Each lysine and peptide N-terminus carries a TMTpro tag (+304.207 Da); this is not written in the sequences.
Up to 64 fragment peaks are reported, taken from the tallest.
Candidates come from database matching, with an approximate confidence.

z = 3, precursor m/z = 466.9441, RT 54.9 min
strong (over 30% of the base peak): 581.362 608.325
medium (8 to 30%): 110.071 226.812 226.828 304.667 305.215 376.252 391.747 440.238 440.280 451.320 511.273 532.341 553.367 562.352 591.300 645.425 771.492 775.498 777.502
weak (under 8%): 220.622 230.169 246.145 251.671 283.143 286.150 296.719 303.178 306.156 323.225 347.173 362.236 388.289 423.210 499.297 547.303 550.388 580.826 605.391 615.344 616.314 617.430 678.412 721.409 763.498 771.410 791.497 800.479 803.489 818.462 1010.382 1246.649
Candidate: YLPLPAHQR (99%)
Formula: C59[13C]7H104N16[15N]2O15 | Calculated monoisotopic mass: 1397.8104 Da | Bond coverage: 6 of 8 | Order taken from the database: Y1-L2, Q8-R9
Fragment assignments: imm(H) = 110.071, y3^2 = 220.622, y2-NH3 = 286.150, y2 = 303.178, y5^2 = 304.667, tag ion = 305.215, int(PAH) = 306.156, y3-NH3 = 423.210, y3 = 440.238, a1 = 440.280, y4 = 511.273, a2 = 553.367, b2 = 581.362, y5-NH3 = 591.300, y5 = 608.325, b3 = 678.412, y6 = 721.409, a4 = 763.498, b4 = 791.497, y7 = 818.462

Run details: The proteins had been digested by trypsin. The mass spectrometer used for acquisition was Orbitrap Fusion Lumos.